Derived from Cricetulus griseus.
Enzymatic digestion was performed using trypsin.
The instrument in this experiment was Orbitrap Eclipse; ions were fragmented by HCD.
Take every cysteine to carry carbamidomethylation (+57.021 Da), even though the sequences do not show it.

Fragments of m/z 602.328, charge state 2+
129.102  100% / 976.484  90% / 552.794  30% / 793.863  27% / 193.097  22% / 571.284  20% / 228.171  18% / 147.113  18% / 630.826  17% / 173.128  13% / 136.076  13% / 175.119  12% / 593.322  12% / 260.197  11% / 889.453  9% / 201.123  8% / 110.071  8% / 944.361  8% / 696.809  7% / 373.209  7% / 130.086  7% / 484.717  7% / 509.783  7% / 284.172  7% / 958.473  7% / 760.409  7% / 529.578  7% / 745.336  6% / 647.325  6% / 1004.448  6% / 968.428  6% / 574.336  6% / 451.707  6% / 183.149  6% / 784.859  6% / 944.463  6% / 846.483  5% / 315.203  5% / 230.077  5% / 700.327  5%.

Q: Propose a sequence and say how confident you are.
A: VKSEIEEELK [high, 99%]

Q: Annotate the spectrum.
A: y1-H2O 129.102 | y1-NH3 130.086 | y1 147.113 | b2 228.171 | y2 260.197 | b3 315.203 | y9(2+) 552.794 | parent-H2O(2+) 593.322 | y5 647.325 | y6 760.409 | y7 889.453 | b8 944.463 | y8-H2O 958.473 | y8 976.484

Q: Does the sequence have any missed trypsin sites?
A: 1 missed, following K2.